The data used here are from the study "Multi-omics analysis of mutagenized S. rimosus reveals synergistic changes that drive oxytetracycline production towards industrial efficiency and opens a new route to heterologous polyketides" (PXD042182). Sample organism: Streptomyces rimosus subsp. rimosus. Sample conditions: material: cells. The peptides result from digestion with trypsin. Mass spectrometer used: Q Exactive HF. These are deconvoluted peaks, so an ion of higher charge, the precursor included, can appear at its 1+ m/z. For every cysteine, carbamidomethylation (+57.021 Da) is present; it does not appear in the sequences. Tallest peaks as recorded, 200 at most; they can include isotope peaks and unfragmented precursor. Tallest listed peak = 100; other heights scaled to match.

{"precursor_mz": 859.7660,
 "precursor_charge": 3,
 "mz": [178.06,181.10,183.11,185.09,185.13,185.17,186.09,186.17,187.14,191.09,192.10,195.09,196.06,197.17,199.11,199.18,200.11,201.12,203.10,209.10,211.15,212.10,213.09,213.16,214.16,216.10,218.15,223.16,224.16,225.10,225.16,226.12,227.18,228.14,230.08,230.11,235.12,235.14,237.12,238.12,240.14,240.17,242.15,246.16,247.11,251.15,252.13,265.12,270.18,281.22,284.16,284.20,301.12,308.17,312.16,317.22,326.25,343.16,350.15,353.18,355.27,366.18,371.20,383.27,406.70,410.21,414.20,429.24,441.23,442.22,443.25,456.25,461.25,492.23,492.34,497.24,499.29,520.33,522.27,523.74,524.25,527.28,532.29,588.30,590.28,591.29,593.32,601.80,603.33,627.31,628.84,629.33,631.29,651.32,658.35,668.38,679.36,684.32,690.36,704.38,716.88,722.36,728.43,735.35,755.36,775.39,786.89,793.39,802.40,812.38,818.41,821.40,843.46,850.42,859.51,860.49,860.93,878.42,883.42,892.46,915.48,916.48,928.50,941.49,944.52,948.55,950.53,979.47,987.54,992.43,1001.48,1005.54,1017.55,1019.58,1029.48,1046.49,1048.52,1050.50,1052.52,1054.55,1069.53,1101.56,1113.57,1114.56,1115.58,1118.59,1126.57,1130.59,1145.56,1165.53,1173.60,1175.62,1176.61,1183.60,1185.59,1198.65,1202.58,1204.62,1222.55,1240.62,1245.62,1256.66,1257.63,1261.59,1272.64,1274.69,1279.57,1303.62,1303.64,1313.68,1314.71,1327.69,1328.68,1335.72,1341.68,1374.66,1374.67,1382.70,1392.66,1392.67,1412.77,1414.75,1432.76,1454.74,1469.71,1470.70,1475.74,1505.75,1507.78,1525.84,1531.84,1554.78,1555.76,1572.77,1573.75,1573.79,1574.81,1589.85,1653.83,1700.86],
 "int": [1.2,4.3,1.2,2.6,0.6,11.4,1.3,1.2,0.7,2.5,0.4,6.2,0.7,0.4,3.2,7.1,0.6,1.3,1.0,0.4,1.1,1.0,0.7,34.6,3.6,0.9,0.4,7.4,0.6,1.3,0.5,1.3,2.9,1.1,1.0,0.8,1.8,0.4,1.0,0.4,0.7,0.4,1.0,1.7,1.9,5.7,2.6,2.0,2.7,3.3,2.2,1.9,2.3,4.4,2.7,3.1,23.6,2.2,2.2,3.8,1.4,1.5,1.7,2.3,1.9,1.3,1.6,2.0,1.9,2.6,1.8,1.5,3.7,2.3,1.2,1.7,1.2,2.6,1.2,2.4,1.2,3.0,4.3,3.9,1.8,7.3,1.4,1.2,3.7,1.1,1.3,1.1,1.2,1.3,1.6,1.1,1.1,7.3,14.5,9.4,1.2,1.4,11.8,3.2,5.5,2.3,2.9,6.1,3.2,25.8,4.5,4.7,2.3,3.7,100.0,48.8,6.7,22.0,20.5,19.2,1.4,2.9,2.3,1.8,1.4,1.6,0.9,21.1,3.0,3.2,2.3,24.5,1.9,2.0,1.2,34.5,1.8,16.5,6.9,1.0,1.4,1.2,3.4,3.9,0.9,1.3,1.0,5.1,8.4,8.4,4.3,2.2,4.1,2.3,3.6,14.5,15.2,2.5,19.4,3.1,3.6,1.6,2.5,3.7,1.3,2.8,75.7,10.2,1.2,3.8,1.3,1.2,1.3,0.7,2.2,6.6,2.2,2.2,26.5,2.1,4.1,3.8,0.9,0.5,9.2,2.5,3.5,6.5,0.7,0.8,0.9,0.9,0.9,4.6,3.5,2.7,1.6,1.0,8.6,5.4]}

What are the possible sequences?
TTVPHDAAVLPTATGVYAGAGWHER (0.99)

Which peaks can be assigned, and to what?
441.23 y3, 684.32 y5, 755.36 y6, 812.38 y7, 406.70 y7(2+), 883.42 y8, 442.22 y8(2+), 1046.49 y9, 523.74 y9(2+), 1145.56 y10, 1202.58 y11, 1303.62 y12, 1374.66 y13, 1572.77 y15, 786.89 y15(2+), 203.10 b2, 651.32 b6, 793.39 b8, 892.46 b9, 1005.54 b10, 1432.76 b15, 716.88 b15(2+), 185.09 b2-18, 284.16 b3-18, 987.54 b10-18, 593.32 b12-18(2+), 628.84 b13-18(2+), 679.36 b14-18(2+), 1414.75 b15-18, 186.09 internal-GAG, 200.11 internal-AGA, 212.10 internal-ATG-18, 230.11 internal-ATG, 242.15 internal-AAV, 284.20 internal-AVL, 371.20 internal-PTAT, 591.29 internal-PHDAAV

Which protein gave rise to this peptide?
NADH-quinone oxidoreductase subunit C 1 (nuoC2, A0ABY3Z3F1), residues 100 to 124.

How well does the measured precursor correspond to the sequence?
theoretical_mz=859.7663; error=-0.4 ppm.